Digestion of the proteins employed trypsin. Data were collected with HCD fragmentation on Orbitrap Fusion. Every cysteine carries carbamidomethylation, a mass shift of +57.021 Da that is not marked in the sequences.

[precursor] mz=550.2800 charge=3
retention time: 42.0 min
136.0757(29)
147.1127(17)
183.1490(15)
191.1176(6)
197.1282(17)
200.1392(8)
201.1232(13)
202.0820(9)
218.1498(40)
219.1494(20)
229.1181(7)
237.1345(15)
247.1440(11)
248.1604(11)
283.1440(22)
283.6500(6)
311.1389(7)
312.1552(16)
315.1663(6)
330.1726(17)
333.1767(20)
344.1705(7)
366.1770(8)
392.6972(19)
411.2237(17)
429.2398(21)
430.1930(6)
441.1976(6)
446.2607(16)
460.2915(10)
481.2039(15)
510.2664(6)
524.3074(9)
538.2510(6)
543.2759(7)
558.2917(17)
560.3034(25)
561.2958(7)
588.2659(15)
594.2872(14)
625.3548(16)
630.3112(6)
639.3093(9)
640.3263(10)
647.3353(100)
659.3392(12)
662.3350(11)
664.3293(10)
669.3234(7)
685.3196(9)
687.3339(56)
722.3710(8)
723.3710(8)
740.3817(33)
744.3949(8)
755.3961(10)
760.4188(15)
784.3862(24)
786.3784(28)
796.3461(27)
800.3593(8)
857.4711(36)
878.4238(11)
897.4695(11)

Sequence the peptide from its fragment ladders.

The neutral mass of the precursor (m/z 550.2800, 3+) is 1647.818 Da.

y ions in order from the C-terminus, measured from water plus a proton (19.018):
y1 147.1127: +128.0949 = K
y2 248.1604: +101.0477 = T
y3 411.2237: +163.0633 = Y
y4 524.3074: +113.0837 = L/I
y5 625.3548: +101.0474 = T
y6 740.3817: +115.0269 = D
From: last y ion; to: whole peptide (MH+); difference: 908.44 = residues left unassigned

Take a proton (1.007) as the start and read the b series from the N-terminus:
b2 237.1345: +236.1272 = perhaps H + V (order unknown)
b3 366.1770: +129.0425 = E
b4 481.2039: +115.0269 = D
b5 594.2872: +113.0833 = L/I
b7 796.3461: +202.0589 = perhaps A + M, or D + S (order unknown)

Across the two ladders, b 796.3461 to the complement of y 740.3817: 113.10 = L/I

What the steps support is <236.1272>EDL<202.0589>LDTLYTK; they leave the rest open. Any L could be I.

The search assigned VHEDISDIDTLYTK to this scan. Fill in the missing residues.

236.1272 = VH (calculated 236.127)
202.0589 = SD (calculated 202.059)
Total: 1647.799 Da calculated, 1647.818 Da from the precursor.

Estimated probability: 90%
Annotated peaks:
m/z 147.1127: y1
m/z 248.1604: y2
m/z 411.2237: y3
m/z 524.3074: y4
m/z 625.3548: y5
m/z 740.3817: y6
m/z 237.1345: b2
m/z 366.1770: b3
m/z 481.2039: b4
m/z 594.2872: b5
m/z 796.3461: b7
m/z 722.3710: y6-H2O
m/z 136.0757: Y immonium